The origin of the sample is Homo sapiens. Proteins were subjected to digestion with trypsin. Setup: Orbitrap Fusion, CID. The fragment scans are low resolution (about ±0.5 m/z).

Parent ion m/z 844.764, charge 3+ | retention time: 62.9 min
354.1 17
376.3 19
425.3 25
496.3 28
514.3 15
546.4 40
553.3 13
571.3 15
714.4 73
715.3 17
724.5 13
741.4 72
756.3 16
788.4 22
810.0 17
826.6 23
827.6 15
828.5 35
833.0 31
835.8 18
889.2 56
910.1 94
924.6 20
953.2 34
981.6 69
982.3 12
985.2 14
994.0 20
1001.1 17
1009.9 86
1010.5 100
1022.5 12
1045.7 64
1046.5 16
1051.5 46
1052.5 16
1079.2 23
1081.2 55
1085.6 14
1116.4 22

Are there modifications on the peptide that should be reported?
Yes, the peptide carries a TMT 6/10/11-plex tag on K28.

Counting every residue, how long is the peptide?
Number of residues: 28.

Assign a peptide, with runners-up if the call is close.
ASAAAAAGGGATGHPGGGQGAENPAGLK[+229.1629] (confidence 0.99)

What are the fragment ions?
1010.5,y21++
910.1,b23++
714.4,y5
741.4,y14++
981.6,y20++
1045.7,y22++
889.2,y17++
1081.2,y23++
1051.5,b14
546.4,y3
828.5,y6
953.2,y19++
496.3,b7-H2O
425.3,b6-H2O
1079.2,b27++
1116.4,y24++
788.4,b21++
994.0,b25++
924.6,y18++
376.3,y1
715.3,y5 iso1
1001.1,y21-H2O++
354.1,b5-H2O
810.0,y15++
1052.5,b14 iso1
756.3,b11
514.3,b7
571.3,b8
985.2,b25-H2O++
1085.6,y9
724.5,b19++
553.3,b8-H2O
1022.5,b26++

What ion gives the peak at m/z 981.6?
Ion y20++ is the peak at m/z 981.6: the last 20 residues (GGATGHPGGGQGAENPAGLK), charge 2+.

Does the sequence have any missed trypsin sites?
There are none.

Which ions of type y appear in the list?
y1, y3, y5, y6, y9, y14, y15, y17, y18, y19, y20, y21, y22, y23 and y24.